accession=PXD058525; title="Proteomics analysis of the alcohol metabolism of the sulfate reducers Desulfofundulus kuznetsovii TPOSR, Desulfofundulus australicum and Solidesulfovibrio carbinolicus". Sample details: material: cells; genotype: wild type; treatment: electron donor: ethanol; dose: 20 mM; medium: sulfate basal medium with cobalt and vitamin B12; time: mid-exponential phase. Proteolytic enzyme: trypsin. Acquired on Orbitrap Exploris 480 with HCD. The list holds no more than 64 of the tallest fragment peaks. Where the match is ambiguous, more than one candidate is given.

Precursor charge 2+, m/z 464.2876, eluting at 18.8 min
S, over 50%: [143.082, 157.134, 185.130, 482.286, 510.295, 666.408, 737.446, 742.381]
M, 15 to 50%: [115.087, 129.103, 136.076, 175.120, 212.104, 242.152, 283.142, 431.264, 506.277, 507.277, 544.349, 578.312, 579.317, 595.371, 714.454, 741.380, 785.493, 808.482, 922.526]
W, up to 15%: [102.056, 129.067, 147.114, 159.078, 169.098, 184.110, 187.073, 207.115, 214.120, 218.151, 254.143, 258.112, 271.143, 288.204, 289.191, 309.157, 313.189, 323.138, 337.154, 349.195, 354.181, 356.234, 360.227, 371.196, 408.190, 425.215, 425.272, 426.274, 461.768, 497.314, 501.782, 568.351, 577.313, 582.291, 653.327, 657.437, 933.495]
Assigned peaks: 147.114 = y1 +K, 218.151 = y2 +A, 289.191 = y3 +A, 360.227 = y4 +A, 431.264 = y5 +A, 544.349 = y6 +L, 657.437 = y7 +L, 714.454 = y8 +G, 785.493 = y9 +A, 143.082 = b2 +AA, 214.120 = b3 +A, 271.143 = b4 +G, 497.314 = b6 +LL, 568.351 = b7 +A, 129.103 = y1-18, 115.087 = a2, 313.189 = int. AAGL
ID: AAAGLLAAAAK [0.99]
Calculated monoisotopic mass: 926.5549 Da; Error: +6.2 ppm; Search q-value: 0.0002; Precursor neutral mass: 926.561 Da
Likely co-fragmented peptide: LAGEPNAAAIGHLR (3+), giving 175.120 = y1, 185.130 = b2, 242.152 = b3, 288.204 = y2, 371.196 = b4, 482.286 = y4, 582.291 = b6, 595.371 = y5, 653.327 = b7, 666.408 = y6, 737.446 = y7, 808.482 = y8, 922.526 = y9